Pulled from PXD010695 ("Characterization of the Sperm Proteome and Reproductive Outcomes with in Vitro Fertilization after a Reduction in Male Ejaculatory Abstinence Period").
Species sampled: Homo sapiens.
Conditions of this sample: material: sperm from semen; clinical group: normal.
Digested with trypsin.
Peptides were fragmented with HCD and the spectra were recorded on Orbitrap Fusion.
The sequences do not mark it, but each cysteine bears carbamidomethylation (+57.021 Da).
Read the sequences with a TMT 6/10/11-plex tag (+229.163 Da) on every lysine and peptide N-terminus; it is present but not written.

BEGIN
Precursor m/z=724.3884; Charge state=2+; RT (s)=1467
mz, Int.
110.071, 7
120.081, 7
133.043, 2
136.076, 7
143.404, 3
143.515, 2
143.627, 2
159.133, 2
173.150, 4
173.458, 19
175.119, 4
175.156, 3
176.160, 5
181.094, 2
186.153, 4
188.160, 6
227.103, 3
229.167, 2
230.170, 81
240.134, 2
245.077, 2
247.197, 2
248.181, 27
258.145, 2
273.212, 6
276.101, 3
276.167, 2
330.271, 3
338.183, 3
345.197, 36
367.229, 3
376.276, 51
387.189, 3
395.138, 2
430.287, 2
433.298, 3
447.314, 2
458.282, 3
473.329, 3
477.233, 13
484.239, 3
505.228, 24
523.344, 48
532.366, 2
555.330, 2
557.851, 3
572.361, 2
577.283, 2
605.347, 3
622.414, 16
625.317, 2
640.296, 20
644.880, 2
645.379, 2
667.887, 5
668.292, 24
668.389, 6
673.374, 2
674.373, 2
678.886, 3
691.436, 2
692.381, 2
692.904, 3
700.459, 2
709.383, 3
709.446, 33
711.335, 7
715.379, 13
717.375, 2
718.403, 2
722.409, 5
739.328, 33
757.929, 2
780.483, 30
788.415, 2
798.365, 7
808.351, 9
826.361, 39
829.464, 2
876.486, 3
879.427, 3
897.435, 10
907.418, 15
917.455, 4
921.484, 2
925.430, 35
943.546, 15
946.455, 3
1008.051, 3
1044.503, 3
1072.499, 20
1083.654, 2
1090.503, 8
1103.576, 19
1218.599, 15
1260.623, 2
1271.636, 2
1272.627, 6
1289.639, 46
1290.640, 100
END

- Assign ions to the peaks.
  376.276 y1, 523.344 y2, 622.414 y3, 709.446 y4, 780.483 y5, 943.546 y6, 1103.576 y7, 345.197 b1, 505.228 b2, 668.292 b3, 739.328 b4, 826.361 b5, 925.430 b6, 1072.499 b7, 691.436 y4-H2O, 808.351 b5-H2O, 907.418 b6-H2O, 477.233 a2, 640.296 a3, 711.335 a4, 798.365 a5, 897.435 a6, 1044.503 a7, 715.379 parent-H2O++, 240.134 int. ASV-H2O, 258.145 int. ASV, 395.138 int. CYA, 120.081 imm(F), 133.043 imm(C(cam)), 136.076 imm(Y), 230.170 intact tag

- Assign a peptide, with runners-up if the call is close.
  DCYASVFK
Conf.: almost certain
Close rivals: n/a

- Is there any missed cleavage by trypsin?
  Missed sites: 0.